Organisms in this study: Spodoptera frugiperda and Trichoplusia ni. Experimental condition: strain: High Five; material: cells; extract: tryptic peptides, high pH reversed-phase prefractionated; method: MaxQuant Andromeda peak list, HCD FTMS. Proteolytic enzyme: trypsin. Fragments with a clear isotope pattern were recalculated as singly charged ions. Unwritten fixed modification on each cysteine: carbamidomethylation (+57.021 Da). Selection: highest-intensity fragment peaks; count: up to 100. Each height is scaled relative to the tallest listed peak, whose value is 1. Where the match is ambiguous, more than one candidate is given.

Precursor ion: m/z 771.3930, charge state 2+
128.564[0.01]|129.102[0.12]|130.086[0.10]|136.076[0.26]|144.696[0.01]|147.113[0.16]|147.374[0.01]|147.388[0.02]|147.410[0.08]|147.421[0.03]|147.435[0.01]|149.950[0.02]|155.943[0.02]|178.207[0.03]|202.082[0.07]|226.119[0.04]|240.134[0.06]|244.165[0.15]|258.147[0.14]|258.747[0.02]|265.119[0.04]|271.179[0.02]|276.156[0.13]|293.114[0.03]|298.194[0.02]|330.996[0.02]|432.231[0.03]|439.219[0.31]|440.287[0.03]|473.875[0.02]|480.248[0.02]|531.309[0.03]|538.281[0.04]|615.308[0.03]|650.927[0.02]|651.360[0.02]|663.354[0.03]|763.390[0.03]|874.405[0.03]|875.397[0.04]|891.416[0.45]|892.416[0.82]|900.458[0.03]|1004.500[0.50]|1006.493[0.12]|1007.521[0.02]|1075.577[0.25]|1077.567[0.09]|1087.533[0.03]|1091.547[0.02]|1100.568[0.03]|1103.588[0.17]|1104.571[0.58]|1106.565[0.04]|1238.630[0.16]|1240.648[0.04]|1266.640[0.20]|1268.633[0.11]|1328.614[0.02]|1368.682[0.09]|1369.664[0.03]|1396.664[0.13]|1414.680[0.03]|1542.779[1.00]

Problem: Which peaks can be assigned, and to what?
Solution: 147.113 y1 +K; 276.156 y2 +E; 439.219 y3 +Y; 538.281 y4 +V; 651.360 y5 +I; 1238.630 y10; 432.231 b3 +RFQ; 531.309 b4 +V; 891.416 b7 +MND; 1004.500 b8 +I; 1103.588 b9 +V; 1266.640 b10 +Y; 129.102 y1-H2O; 130.086 y1-NH3; 258.147 y2-H2O; 1075.577 a9; 136.076 imm. Y

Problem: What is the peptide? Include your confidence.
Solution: RFQVMNDIVYEK
How sure: firm

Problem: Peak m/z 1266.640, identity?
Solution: The ion b10 accounts for m/z 1266.640: the first 10 residues (RFQVMNDIVY), charge 1+.

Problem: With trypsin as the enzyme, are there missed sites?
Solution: missed=1; after R1.